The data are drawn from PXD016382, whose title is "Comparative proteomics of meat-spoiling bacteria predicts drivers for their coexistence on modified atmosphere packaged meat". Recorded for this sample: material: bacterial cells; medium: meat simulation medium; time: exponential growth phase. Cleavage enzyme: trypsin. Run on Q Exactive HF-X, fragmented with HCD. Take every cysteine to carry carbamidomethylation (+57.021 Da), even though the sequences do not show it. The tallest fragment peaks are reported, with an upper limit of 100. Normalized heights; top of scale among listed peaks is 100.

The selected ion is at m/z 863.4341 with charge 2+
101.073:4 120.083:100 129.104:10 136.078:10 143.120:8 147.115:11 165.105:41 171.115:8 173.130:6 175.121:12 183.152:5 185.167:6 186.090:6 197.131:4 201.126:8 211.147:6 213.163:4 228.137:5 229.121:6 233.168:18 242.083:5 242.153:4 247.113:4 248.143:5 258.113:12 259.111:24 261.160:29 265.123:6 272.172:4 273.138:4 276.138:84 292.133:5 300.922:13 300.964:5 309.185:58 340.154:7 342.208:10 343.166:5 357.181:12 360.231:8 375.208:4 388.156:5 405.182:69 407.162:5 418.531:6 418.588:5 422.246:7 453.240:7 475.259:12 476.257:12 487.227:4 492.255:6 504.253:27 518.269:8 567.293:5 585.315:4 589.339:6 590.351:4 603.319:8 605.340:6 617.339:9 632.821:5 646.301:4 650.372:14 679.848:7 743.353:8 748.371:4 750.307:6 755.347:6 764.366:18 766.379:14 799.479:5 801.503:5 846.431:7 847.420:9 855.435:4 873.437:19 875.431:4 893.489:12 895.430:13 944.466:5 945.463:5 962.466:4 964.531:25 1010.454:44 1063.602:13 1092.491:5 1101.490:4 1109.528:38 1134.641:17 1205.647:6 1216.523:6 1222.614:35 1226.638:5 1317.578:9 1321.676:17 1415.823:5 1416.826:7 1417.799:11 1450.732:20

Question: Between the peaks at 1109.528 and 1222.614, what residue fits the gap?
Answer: The step is 113.086; leucine or isoleucine (L/I) has residue mass 113.084 and matches it.

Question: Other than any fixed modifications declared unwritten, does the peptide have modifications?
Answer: The answer is no.

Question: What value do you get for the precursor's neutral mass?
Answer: The neutral mass is 1724.854 Da, from (m/z − 1.00728) × 2.

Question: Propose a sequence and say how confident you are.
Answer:
#1 FQEVLVDEYQDVNK [99%]

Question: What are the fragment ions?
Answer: 101.07 (imm(Q)), 120.08 (imm(F)), 129.10 (y1-H2O), 136.08 (imm(Y)), 147.12 (y1), 185.17 (internal VL-CO), 201.13 (internal EV-CO), 213.16 (internal VL), 229.12 (internal EV), 248.14 (a2), 258.11 (internal QE), 259.11 (b2-NH3), 261.16 (y2), 276.14 (b2), 292.13 (internal YQ), 342.21 (internal EVL), 343.17 (internal QDV), 357.18 (internal QEV), 360.23 (y3), 388.16 (b3-NH3), 405.18 (b3), 407.16 (internal YQD), 475.26 (y4), 476.26 (a4), 487.23 (b4-NH3), 504.25 (b4), 585.32 (y5-H2O), 589.34 (a5), 603.32 (y5), 617.34 (b5), 748.37 (y6-H2O), 766.38 (y6), 895.43 (y7), 1010.45 (y8), 1092.49 (y9-NH3), 1109.53 (y9), 1222.61 (y10), 1321.68 (y11), 1450.73 (y12)

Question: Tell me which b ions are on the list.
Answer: b2, b3, b4 and b5.

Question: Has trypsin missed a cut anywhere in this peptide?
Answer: None were missed.

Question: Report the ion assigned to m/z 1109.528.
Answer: The ion y9 gives the peak at m/z 1109.528; it corresponds to the last 9 residues (VDEYQDVNK), charge 1+.

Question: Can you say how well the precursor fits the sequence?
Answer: Error in ppm: +16.2 (calculated m/z 863.4201).